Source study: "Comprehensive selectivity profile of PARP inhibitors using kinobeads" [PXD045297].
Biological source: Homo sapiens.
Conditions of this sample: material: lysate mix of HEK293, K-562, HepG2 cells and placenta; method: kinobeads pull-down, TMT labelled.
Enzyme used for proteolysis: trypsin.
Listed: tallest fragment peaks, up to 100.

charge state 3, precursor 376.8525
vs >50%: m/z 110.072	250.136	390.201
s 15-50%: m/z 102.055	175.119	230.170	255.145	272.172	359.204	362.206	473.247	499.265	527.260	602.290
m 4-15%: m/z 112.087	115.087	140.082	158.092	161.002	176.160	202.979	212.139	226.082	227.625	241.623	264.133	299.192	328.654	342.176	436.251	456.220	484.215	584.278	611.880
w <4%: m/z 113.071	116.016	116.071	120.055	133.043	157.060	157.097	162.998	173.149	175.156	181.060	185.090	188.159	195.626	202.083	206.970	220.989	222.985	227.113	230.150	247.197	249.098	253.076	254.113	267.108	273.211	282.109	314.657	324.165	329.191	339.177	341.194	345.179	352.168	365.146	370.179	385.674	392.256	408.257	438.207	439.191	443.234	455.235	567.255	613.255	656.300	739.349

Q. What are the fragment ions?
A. {"y1+": 175.119, "y2+": 272.172, "y3+": 359.204, "y4+": 473.247, "y5+": 602.290, "y6+": 739.349, "y6++": 370.179, "b1+": 390.201, "b2+": 527.260, "b2++": 264.133, "b3+": 656.300, "b3++": 328.654, "b4++": 385.674, "y1-NH3+": 158.092, "y2-NH3+": 255.145, "y3-H2O+": 341.194, "y3-NH3+": 342.176, "y4-H2O+": 455.235, "y4-NH3+": 456.220, "y5-H2O+": 584.278, "a1+": 362.206, "a2+": 499.265, "SP-CO internal": 157.097, "SP internal": 185.090, "NS internal": 202.083, "HE-H2O internal": 249.098, "HE internal": 267.108, "E immonium": 102.055, "H immonium": 110.072, "R-NH3 immonium": 112.087, "C(cam) immonium": 133.043, "whole tag": 230.170}

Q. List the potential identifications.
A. (tmt)-C(cam)HENSPR
Estimated confidence: high, 99%

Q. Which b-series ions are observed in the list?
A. b1, b2, b3 and b4.

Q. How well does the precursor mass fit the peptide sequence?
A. Against the calculated m/z of 376.8521, the error is +1.1 ppm.

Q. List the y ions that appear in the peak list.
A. y1, y2, y3, y4, y5 and y6.